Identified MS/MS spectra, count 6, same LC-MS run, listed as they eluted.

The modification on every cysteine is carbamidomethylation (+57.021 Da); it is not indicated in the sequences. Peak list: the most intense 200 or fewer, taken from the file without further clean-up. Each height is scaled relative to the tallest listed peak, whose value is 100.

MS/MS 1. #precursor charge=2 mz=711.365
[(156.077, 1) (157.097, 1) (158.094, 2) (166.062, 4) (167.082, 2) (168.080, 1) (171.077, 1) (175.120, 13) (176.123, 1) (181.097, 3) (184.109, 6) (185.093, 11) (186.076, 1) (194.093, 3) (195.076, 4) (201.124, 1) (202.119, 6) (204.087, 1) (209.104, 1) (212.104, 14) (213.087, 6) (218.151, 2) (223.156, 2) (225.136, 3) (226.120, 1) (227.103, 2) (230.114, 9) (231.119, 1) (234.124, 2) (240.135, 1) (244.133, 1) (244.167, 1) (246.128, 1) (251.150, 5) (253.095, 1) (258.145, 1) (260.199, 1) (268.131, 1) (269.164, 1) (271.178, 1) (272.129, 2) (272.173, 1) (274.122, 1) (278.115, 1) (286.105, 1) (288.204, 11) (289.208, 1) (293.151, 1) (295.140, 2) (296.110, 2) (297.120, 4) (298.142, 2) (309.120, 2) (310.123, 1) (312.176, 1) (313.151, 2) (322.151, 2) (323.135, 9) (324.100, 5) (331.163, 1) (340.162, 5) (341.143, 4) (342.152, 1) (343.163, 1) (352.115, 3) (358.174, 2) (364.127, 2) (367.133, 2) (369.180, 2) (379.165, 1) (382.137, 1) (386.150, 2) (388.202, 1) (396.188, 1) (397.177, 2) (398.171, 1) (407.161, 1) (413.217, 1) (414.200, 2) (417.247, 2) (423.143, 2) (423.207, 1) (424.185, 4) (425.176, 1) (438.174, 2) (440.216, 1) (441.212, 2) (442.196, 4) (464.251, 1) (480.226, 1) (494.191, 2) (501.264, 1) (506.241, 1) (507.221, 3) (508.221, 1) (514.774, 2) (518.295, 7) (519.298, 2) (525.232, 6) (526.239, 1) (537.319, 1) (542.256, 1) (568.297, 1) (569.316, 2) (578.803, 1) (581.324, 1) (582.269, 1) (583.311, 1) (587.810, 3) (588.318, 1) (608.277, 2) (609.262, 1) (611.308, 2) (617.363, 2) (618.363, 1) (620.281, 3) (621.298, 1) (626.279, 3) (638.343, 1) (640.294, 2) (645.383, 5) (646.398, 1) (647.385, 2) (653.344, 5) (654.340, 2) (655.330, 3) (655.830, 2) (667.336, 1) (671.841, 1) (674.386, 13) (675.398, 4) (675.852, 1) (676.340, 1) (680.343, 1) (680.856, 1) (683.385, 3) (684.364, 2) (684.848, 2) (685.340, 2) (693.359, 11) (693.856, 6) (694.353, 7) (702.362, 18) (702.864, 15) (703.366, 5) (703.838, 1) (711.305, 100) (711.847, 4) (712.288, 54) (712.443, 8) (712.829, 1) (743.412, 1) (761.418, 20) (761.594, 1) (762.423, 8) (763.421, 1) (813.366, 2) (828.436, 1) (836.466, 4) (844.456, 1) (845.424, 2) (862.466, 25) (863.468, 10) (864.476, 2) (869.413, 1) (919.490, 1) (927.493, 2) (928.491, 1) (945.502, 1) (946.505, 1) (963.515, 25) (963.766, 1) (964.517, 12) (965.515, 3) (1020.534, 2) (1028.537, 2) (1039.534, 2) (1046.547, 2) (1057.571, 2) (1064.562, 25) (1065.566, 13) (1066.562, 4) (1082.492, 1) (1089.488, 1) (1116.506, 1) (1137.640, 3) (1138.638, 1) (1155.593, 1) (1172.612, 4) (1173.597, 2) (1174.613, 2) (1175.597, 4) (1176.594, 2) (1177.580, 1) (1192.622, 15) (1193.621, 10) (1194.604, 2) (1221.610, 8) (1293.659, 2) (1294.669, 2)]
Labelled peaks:
175.12,y1
288.20,y2
417.25,y3
518.30,y4
617.36,y5
674.39,y6
761.42,y7
862.47,y8
963.52,y9
1064.56,y10
1192.62,y11
1293.66,y12
230.11,b2
358.17,b3
158.09,y1-NH3
271.18,y2-NH3
501.26,y4-NH3
743.41,y7-H2O
844.46,y8-H2O
945.50,y9-H2O
1046.55,y10-H2O
1175.60,y11-NH3
587.81,y11-H2O++
212.10,b2-H2O
213.09,b2-NH3
340.16,b3-H2O
341.14,b3-NH3
441.21,b4-H2O
442.20,b4-NH3
542.26,b5-H2O
202.12,a2
702.36,p-H2O++
157.10,internal GV
201.12,internal VT
226.12,internal SGV-H2O
240.14,internal GVT-H2O
244.13,internal SGV
258.15,internal GVT
313.15,internal TQT-H2O
331.16,internal TQT
176.12,y1 iso1
231.12,b2 iso1
289.21,y2 iso1
519.30,y4 iso1
618.36,y5 iso1
702.86,p-H2O++ iso1
703.37,p-H2O++ iso2
762.42,y7 iso1
763.42,y7 iso2
863.47,y8 iso1
864.48,y8 iso2
946.51,y9-H2O iso1
964.52,y9 iso1
965.52,y9 iso2
1065.57,y10 iso1
1066.56,y10 iso2
1176.59,y11-NH3 iso1
1193.62,y11 iso1
1294.67,y12 iso1
Shortlist:
1) QTQTTTSGVTELR - 0.99

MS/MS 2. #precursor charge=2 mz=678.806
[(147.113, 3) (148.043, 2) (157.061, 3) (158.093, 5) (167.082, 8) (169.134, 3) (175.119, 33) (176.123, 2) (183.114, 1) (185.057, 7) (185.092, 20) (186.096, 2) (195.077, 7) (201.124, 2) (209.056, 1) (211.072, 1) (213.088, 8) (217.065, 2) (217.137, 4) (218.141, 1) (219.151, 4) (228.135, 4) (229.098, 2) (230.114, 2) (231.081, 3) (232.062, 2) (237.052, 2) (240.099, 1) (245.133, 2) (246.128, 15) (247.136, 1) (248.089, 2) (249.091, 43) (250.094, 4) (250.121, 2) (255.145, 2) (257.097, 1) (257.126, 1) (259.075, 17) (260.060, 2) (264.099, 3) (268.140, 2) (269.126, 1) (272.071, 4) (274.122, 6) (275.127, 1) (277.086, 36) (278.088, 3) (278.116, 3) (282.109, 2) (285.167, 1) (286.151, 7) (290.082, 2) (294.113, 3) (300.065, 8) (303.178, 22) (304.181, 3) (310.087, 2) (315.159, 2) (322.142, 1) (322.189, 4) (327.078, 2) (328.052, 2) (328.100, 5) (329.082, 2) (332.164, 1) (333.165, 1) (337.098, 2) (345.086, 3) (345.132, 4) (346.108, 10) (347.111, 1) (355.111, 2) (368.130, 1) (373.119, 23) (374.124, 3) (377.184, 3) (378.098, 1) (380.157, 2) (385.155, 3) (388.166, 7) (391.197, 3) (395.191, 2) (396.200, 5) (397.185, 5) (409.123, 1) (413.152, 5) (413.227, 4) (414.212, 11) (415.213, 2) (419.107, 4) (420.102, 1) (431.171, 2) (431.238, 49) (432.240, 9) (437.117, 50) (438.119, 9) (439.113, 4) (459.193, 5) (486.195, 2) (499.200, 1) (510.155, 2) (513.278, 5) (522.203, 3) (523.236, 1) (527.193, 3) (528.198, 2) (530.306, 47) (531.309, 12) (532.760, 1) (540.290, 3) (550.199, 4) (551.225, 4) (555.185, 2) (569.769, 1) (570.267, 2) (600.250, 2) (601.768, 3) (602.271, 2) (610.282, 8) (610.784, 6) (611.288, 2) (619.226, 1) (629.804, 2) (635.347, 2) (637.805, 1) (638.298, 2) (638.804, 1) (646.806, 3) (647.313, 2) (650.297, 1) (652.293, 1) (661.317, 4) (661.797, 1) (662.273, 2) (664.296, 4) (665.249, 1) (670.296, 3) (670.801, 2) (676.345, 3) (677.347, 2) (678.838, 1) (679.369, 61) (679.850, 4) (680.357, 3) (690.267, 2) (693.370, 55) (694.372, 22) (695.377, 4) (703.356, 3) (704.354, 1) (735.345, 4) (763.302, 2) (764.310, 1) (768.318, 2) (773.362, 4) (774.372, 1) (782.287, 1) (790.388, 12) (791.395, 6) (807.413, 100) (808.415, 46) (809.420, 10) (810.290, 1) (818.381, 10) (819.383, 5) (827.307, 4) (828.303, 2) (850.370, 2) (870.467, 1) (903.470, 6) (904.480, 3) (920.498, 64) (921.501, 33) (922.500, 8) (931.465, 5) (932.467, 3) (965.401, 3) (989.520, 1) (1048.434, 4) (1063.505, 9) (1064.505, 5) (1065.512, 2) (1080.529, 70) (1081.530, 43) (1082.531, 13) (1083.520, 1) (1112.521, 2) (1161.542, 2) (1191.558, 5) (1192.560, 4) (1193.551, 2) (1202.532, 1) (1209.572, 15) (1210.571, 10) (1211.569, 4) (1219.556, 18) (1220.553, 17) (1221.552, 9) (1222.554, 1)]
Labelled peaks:
175.12,y1
303.18,y2
431.24,y3
530.31,y4
693.37,y5
807.41,y6
920.50,y7
1080.53,y8
1209.57,y9
277.09,b2
437.12,b3
550.20,b4
827.31,b6
158.09,y1-NH3
285.17,y2-H2O
286.15,y2-NH3
413.23,y3-H2O
414.21,y3-NH3
513.28,y4-NH3
676.35,y5-NH3
790.39,y6-NH3
903.47,y7-NH3
1063.51,y8-NH3
1191.56,y9-H2O
213.09,b2-CH4SO
259.08,b2-H2O
373.12,b3-CH4SO
419.11,b3-H2O
600.25,b5-CH4SO
249.09,a2
409.12,a3
522.20,a4
646.81,p-CH4SO++
670.30,p-NH3++
228.14,internal LN
246.13,internal CL-CO
250.12,internal NY-CO
257.13,internal QQ
272.07,internal EC-H2O
274.12,internal CL
278.12,internal NY
290.08,internal EC
377.18,internal NYV
388.17,internal CLN
391.20,internal LNY
176.12,y1 iso1
250.09,a2 iso1
275.13,internal CL iso1
278.09,b2 iso1
304.18,y2 iso1
374.12,b3-CH4SO iso1
415.21,y3-NH3 iso1
432.24,y3 iso1
438.12,b3 iso1
531.31,y4 iso1
647.31,p-CH4SO++ iso1
670.80,p-NH3++ iso1
677.35,y5-NH3 iso1
694.37,y5 iso1
695.38,y5 iso2
791.40,y6-NH3 iso1
808.42,y6 iso1
809.42,y6 iso2
828.30,b6 iso1
904.48,y7-NH3 iso1
921.50,y7 iso1
922.50,y7 iso2
1064.51,y8-NH3 iso1
1065.51,y8-NH3 iso2
1081.53,y8 iso1
1082.53,y8 iso2
1192.56,y9-H2O iso1
1210.57,y9 iso1
1211.57,y9 iso2
Shortlist:
1) M[+15.9949]ECLNYVQQR - 0.99

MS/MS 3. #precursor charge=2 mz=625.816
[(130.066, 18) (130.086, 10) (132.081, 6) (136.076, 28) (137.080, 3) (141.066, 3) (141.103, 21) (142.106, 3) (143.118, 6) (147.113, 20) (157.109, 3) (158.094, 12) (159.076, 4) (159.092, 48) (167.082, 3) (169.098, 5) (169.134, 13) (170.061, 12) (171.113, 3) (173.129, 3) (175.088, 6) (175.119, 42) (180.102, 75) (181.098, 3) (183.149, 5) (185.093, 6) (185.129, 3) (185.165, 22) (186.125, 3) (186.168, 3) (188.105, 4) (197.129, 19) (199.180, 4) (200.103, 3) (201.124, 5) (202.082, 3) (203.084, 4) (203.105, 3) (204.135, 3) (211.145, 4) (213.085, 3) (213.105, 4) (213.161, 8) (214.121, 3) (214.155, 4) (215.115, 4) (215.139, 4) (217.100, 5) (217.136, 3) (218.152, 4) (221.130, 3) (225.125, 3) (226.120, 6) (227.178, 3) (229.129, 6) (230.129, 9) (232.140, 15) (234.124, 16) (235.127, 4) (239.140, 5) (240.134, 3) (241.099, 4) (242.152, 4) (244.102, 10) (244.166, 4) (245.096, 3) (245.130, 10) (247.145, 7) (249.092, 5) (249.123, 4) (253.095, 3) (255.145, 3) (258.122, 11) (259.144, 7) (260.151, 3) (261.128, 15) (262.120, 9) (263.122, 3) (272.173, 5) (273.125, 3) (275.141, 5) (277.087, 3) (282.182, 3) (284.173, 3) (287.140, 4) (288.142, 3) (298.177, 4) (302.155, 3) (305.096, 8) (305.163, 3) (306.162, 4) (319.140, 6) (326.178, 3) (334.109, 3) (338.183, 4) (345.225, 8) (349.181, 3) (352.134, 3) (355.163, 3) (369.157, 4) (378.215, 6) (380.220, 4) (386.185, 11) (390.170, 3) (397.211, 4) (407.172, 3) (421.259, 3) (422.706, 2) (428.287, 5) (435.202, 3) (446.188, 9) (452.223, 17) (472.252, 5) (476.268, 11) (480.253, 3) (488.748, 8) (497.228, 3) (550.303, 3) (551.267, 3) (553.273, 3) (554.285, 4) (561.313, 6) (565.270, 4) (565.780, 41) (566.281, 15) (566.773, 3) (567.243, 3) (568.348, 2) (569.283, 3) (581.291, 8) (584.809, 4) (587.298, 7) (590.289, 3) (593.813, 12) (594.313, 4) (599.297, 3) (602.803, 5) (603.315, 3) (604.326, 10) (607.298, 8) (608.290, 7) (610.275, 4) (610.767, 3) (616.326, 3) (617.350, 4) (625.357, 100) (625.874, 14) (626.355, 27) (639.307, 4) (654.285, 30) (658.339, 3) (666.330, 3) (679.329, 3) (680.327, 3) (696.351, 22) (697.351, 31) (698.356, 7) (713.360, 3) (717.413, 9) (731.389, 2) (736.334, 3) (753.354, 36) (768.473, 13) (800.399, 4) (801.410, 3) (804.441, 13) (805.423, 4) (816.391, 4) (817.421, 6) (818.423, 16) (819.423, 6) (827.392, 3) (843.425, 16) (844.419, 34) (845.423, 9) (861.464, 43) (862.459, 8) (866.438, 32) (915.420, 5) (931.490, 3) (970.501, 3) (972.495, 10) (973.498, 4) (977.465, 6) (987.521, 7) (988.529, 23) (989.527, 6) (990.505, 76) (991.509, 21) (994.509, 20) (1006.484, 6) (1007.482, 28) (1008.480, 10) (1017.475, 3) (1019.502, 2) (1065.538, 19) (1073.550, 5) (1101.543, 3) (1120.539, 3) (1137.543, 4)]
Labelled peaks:
175.12,y1
232.14,y2
345.23,y3
476.27,y4
604.33,y5
717.41,y6
804.44,y7
861.46,y8
990.51,y9
1137.54,y10
261.13,b2
390.17,b3
1019.50,b9
157.11,y1-H2O
158.09,y1-NH3
215.12,y2-NH3
587.30,y5-NH3
972.50,y9-H2O
1073.55,y10-CH4SO
197.13,b2-CH4SO
302.16,internal MIG
334.11,internal M[+15.9949]EG
973.50,y9-H2O iso1
991.51,y9 iso1
Shortlist:
1) LM[+15.9949]EGSLQMIGR - 0.99
Likely co-fragmented peptide: WAQLVSDNYR, 2+, precursor 626.31. Ions: y2 338.18, b3 386.19, y5 654.29, y6 753.35, b7 800.40, y7 866.44, y9 1065.54

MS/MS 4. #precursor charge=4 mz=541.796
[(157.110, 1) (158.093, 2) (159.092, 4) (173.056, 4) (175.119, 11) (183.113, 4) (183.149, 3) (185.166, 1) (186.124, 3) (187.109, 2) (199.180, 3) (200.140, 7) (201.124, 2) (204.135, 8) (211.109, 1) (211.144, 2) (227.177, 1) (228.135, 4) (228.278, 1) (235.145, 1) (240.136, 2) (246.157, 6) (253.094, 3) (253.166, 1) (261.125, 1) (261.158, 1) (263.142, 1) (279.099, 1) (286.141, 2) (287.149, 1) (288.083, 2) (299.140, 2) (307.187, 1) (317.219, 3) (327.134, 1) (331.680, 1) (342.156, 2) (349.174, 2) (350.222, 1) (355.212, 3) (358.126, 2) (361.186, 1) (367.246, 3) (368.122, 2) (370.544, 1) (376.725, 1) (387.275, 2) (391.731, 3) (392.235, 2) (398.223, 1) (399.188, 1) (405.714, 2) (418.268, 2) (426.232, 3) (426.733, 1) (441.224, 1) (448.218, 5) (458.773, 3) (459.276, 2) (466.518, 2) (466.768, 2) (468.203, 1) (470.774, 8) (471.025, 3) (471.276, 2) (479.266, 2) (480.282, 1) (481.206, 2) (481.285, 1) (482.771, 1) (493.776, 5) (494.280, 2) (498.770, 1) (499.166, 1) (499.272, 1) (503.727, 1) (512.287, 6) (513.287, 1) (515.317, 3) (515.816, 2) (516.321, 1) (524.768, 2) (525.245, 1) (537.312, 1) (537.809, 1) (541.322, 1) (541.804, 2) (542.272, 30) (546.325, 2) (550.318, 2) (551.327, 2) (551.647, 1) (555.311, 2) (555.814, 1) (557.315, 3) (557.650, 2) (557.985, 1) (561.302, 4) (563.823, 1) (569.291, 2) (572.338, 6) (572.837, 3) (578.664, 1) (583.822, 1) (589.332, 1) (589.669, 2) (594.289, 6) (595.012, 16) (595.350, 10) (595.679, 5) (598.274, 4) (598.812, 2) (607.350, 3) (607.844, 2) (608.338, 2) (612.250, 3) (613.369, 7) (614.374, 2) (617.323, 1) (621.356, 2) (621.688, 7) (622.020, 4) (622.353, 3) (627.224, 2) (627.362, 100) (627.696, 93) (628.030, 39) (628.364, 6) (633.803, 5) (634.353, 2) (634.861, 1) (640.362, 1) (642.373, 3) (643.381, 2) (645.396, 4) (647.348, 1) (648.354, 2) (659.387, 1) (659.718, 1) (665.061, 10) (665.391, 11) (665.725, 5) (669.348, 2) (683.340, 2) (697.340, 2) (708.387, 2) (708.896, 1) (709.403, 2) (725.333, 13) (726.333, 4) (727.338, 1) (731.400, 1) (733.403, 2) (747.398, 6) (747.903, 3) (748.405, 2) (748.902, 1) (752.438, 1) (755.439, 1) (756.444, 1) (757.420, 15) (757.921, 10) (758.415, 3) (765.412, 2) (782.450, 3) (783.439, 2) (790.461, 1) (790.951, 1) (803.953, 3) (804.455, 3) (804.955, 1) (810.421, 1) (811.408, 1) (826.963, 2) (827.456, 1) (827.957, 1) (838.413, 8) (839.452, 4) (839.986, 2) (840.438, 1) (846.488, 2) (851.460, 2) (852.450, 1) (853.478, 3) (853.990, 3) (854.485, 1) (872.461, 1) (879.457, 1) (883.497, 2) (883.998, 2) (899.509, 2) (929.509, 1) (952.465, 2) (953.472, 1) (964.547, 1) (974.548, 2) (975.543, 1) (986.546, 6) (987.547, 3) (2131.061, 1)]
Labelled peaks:
204.14,y2
317.22,y3
418.27,y4
546.33,y5
645.40,y6
782.45,y7
391.73,y7++
986.55,y9
493.78,y9++
550.32,y10++
227.18,b2
479.27,b4
240.14,b4++
594.29,b5
725.33,b6
838.41,b7
186.12,y2-H2O
187.11,y2-NH3
201.12,y4-NH3++
524.77,b9-NH3++
683.34,b12-NH3++
199.18,a2
697.34,a6
810.42,a7
392.24,y7++ iso1
494.28,y9++ iso1
726.33,b6 iso1
727.34,b6 iso2
987.55,y9 iso1
Shortlist:
1) ILDHDMLINIGFHVQTIGK - 0.99
Likely co-fragmented peptide: IFHIDEHVGM[+15.9949]AVAGLISDAR, 4+, precursor 542.53. Ions: y1 175.12, y2 246.16, y3 361.19, b3 398.22, y4 448.22, y5 561.30

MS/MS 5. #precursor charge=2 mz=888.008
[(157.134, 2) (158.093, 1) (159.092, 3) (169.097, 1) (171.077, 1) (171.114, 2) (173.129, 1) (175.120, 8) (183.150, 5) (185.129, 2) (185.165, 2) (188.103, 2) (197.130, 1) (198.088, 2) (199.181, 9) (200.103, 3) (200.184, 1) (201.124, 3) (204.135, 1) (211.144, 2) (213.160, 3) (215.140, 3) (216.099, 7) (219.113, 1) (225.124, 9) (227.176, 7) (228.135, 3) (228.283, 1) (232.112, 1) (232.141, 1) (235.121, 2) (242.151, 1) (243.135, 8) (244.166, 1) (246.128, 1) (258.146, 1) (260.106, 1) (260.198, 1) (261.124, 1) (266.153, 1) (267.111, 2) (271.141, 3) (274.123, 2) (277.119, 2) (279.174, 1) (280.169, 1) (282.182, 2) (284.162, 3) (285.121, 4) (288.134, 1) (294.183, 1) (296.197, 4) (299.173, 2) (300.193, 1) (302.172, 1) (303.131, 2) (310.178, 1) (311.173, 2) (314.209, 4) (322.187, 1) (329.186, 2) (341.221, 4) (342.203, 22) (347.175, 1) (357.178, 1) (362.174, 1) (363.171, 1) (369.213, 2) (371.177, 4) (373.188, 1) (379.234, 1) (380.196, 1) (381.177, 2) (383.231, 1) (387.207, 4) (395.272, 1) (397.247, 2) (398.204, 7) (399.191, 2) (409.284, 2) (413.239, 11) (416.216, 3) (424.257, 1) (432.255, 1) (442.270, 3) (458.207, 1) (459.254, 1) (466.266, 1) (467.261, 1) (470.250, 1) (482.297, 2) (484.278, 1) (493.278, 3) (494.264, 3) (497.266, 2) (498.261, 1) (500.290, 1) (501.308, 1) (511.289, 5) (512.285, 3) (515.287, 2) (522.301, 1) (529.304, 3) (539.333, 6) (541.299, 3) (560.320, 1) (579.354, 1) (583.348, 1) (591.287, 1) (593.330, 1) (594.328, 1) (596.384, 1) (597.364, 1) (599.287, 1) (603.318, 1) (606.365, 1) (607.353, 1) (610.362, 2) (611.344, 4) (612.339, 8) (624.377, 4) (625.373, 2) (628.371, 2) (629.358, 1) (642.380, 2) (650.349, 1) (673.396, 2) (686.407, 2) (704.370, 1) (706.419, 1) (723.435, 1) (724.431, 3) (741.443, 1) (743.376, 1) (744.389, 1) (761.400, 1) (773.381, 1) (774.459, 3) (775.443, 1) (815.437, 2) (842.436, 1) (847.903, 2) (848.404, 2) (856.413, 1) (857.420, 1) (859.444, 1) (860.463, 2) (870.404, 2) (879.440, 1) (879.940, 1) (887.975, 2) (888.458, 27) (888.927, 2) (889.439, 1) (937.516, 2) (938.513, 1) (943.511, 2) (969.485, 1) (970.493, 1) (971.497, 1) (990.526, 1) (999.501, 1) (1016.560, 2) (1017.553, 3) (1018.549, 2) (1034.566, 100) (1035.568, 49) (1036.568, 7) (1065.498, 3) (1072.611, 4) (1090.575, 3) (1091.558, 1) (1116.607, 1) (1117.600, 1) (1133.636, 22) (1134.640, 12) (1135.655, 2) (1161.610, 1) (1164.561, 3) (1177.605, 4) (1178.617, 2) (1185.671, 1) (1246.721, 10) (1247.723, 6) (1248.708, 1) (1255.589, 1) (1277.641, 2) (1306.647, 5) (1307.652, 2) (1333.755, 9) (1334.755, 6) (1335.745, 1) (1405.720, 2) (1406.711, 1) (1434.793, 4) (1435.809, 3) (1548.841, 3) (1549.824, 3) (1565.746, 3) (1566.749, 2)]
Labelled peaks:
175.12,y1
432.26,y4
560.32,y5
673.40,y6
774.46,y7
937.52,y8
1034.57,y9
1133.64,y10
1246.72,y11
1333.76,y12
1434.79,y13
1548.84,y14
227.18,b2
341.22,b3
442.27,b4
529.30,b5
642.38,b6
741.44,b7
158.09,y1-NH3
1016.56,y9-H2O
1017.55,y9-NH3
1116.61,y10-NH3
424.26,b4-H2O
511.29,b5-H2O
624.38,b6-H2O
723.44,b7-H2O
724.43,b7-NH3
199.18,a2
501.31,a5
171.11,internal AV
173.13,internal SL-CO
185.17,internal LV-CO
188.10,internal NT-CO
197.13,internal VP
198.09,internal NT-H2O
201.12,internal SL
213.16,internal LV
215.14,internal TL
216.10,internal NT
228.14,internal LN
242.15,internal LQ
258.15,internal SAV
261.12,internal PY
282.18,internal SLV-H2O
284.16,internal TSL-H2O
285.12,internal NTS-H2O
300.19,internal SLV
302.17,internal TSL
303.13,internal NTS
311.17,internal LNT-H2O
329.19,internal LNT
362.17,internal PYT
397.25,internal SLVP
416.22,internal LNTS
603.32,internal PYTLQ
200.18,a2 iso1
938.51,y8 iso1
1018.55,y9-NH3 iso1
1035.57,y9 iso1
1036.57,y9 iso2
1134.64,y10 iso1
1247.72,y11 iso1
1334.76,y12 iso1
Shortlist:
1) LLNTSLVPYTLQSAVR - 0.99

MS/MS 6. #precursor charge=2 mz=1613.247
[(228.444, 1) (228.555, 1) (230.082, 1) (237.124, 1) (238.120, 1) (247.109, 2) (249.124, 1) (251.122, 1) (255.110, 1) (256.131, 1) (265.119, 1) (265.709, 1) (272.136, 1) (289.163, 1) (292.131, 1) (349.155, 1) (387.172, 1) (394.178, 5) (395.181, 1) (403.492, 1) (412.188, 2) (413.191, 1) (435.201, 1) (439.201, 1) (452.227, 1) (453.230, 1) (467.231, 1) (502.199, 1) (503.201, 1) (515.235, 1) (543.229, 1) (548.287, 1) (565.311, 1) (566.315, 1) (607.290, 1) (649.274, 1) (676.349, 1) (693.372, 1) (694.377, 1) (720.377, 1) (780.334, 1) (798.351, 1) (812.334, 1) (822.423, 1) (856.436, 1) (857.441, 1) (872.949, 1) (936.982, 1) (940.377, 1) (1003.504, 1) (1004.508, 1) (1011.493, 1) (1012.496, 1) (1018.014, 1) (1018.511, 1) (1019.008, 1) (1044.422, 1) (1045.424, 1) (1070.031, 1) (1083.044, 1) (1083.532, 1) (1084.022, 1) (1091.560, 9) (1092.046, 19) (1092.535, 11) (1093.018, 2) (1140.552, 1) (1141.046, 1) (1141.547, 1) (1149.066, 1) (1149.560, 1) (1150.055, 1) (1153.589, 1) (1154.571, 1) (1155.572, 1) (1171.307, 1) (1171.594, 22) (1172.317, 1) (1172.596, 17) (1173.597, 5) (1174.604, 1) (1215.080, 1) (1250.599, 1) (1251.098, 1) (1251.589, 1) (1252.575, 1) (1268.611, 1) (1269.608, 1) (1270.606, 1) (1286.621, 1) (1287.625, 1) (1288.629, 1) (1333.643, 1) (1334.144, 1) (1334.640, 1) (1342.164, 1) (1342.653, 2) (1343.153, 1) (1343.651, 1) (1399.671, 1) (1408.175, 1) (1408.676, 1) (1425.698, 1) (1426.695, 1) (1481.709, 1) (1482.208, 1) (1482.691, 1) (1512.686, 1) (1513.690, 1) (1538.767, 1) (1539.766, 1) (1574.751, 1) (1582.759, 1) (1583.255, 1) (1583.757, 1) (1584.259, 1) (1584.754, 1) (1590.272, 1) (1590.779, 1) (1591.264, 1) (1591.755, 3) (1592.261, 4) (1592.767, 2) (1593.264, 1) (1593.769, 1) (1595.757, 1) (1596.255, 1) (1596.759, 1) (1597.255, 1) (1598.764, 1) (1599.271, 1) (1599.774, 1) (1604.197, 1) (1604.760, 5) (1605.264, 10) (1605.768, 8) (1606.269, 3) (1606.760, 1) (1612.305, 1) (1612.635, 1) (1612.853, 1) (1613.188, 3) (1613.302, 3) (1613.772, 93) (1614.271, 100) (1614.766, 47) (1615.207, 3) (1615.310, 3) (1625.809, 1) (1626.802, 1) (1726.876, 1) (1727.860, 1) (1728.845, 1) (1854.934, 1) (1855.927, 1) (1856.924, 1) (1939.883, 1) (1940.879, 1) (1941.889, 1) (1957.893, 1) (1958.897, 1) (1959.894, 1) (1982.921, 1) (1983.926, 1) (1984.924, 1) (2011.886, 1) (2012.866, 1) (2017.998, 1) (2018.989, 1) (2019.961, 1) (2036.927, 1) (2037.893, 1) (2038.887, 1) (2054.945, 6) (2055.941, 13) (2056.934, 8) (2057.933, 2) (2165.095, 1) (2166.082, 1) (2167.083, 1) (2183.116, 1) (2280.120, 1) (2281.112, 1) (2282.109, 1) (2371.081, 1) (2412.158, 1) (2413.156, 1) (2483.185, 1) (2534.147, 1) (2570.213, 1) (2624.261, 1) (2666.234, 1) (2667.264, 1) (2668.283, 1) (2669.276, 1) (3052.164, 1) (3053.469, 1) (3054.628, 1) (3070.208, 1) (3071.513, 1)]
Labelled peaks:
289.16,y2
452.23,y3
565.31,y4
693.37,y5
856.44,y6
1003.50,y7
1171.59,y9
1286.62,y10
1018.01,y16++
1149.07,y18++
265.12,b2
412.19,b3
543.23,b4
798.35,b7
1044.42,b9
1939.88,b16
272.14,y2-NH3
435.20,y3-NH3
548.29,y4-NH3
676.35,y5-NH3
1154.57,y9-NH3
1268.61,y10-H2O
1425.70,y11-NH3
1625.81,y13-NH3
1726.88,y14-NH3
1854.93,y15-NH3
2018.00,y16-NH3
1140.55,y18-NH3++
2666.23,y22-NH3
247.11,b2-H2O
394.18,b3-H2O
2037.89,b17-NH3
237.12,a2
515.24,a4
238.12,internal PSA-H2O
249.12,internal TF
256.13,internal PSA
292.13,internal YQ
387.17,internal MPSA
439.20,internal FYQ
502.20,internal PSAMD
607.29,internal PAFYQ
720.38,internal PAFYQL
395.18,b3-H2O iso1
413.19,b3 iso1
453.23,y3 iso1
503.20,internal PSAMD iso1
566.32,y4 iso1
694.38,y5 iso1
857.44,y6 iso1
1004.51,y7 iso1
1018.51,y16++ iso1
1019.01,y16++ iso2
1045.42,b9 iso1
1141.05,y18-NH3++ iso1
1141.55,y18-NH3++ iso2
1155.57,y9-NH3 iso1
1172.60,y9 iso1
1173.60,y9 iso2
1174.60,y9 iso3
1269.61,y10-H2O iso1
1270.61,y10-H2O iso2
1287.63,y10 iso1
1288.63,y10 iso2
1426.70,y11-NH3 iso1
1626.80,y13-NH3 iso1
1855.93,y15-NH3 iso1
1856.92,y15-NH3 iso2
1940.88,b16 iso1
1941.89,b16 iso2
2018.99,y16-NH3 iso1
2038.89,b17-NH3 iso1
Shortlist:
1) YTFMPSAMDFYQTSLRDPAFYQLYNR - 0.99

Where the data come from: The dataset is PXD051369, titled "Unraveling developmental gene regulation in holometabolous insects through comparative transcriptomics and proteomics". Sample: Bombyx mori. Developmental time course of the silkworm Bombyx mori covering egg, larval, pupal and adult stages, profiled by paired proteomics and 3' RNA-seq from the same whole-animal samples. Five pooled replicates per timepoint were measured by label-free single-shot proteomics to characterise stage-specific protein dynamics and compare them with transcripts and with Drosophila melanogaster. Proteolysis was carried out with trypsin. Fragmentation was carried out by HCD, with Orbitrap Exploris 480 as the instrument.